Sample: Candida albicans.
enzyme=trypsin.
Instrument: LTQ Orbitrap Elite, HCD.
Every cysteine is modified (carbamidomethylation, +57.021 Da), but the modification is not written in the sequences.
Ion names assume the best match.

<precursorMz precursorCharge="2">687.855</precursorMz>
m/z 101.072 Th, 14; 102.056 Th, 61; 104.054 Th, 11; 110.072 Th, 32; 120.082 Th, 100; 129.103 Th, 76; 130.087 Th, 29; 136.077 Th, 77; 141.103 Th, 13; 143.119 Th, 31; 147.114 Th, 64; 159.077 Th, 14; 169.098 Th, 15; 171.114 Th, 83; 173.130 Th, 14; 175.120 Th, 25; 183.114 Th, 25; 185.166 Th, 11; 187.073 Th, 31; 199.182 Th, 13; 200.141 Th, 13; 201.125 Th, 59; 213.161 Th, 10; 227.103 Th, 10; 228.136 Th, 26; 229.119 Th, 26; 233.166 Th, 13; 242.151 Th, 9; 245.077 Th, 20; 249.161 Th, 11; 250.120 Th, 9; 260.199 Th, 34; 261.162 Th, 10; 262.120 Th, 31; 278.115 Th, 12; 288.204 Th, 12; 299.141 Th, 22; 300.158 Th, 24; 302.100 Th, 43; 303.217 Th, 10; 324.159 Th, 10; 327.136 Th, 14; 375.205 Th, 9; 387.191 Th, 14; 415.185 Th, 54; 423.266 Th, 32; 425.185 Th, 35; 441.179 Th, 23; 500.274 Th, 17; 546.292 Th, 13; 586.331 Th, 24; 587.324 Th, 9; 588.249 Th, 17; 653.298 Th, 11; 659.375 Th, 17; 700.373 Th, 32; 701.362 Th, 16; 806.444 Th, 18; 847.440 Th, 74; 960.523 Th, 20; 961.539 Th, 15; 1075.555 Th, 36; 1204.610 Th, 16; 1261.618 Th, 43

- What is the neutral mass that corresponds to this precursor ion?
  The m/z less the proton mass (1.00728), all multiplied by 2, is 1373.695 Da.

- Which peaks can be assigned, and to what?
  102.06,E immonium
120.08,F immonium
129.10,y1-H2O
130.09,y1-NH3
136.08,Y immonium
143.12,a2
147.11,y1
159.08,GE-CO internal
171.11,b2
187.07,GE internal
201.13,DI-CO internal
229.12,DI internal
233.17,IF-CO internal
245.08,ED internal
250.12,NY-CO internal
260.20,y2
261.16,IF internal
262.12,FN internal
278.12,NY internal
299.14,YY-CO internal
300.16,b3
302.10,GED internal
327.14,YY internal
375.21,IFN internal
387.19,a4
415.19,b4
423.27,y3
425.19,FNY internal
441.18,NYY internal
586.33,y4
588.25,FNYY internal
700.37,y5
847.44,y6
960.52,y7
1075.56,y8
1261.62,y10

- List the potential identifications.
  LGEDIFNYYIK
Estimated probability: 0.99

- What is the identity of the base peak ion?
  m/z 120.082 is F immonium: the immonium ion of phenylalanine.